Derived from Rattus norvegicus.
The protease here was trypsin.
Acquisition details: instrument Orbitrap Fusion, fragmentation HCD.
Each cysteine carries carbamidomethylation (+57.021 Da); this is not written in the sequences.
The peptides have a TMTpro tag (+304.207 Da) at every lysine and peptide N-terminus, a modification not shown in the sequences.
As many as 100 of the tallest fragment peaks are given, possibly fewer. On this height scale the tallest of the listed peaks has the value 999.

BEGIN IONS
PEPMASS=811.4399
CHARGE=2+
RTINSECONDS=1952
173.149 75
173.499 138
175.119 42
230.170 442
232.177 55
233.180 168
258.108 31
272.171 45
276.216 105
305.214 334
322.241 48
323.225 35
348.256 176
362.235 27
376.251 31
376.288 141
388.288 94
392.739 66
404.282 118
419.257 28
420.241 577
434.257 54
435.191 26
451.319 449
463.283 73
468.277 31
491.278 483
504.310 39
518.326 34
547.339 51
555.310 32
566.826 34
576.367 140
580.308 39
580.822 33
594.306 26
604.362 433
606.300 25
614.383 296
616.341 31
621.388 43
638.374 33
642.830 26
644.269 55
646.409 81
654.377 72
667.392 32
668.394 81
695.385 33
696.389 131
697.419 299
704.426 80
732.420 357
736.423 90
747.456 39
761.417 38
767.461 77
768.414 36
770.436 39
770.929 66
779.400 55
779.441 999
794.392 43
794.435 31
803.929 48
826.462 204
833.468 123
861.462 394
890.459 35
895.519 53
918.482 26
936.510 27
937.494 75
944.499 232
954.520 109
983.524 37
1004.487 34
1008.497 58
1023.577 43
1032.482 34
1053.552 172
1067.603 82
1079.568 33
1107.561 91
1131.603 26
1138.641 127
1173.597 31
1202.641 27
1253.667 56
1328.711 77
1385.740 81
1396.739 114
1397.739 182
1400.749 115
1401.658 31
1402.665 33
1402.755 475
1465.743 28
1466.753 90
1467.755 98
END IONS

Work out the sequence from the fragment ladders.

Precursor: m/z 811.4399; charge: 2+; neutral mass: 1620.865 Da.

y fragments, read from the C-terminus, starting with one water and one proton (19.018):
y1 451.319: +432.301 = K(+304.21)
y2 614.383: +163.064 = Y
y3 761.417: +147.034 = M(+15.99)
y4 890.459: +129.042 = E
y6 1131.603: +241.144 = a gap (could be L/I + Q, in either order)
y7 1202.641: +71.038 = A
Step from the last y ion to MH+: 419.23 = D with the terminal +304.21

From the N-terminus, the b series, with one proton (1.007) as its origin:
b1 420.241: +419.234 = D with the terminal +304.21
b2 491.278: +71.037 = A
b3 604.362: +113.084 = L/I
b4 732.420: +128.058 = Q
b5 861.462: +129.042 = E
b6 1008.497: +147.035 = M(+15.99)
What is left from the last b ion to MH+ less water: 595.36 = a gap (could be K(+304.21) + Y, in either order)

DALQEM[+15.9949]YK matches; calculated mass 1620.868 Da. The steps do not tell L from I, so the letters chosen there are not shown by the ladders.

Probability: 99%
Matched peaks: 779.441 (prec-CH4SO++) | 420.241 (b1) | 491.278 (b2) | 451.319 (y1) | 604.362 (b3) | 861.462 (b5) | 732.420 (b4) | 305.214 (tag ion) | 697.419 (y3-CH4SO) | 614.383 (y2) | 944.499 (b6-CH4SO) | 826.462 (y4-CH4SO) | 576.367 (a3) | 1138.641 (y7-CH4SO) | 833.468 (a5) | 954.520 (y5-CH4SO) | 1107.561 (b7-CH4SO) | 1067.603 (y6-CH4SO) | 704.426 (a4) | 463.283 (a2) | 1008.497 (b6) | 761.417 (y3) | 890.459 (y4) | 1202.641 (y7) | 1131.603 (y6)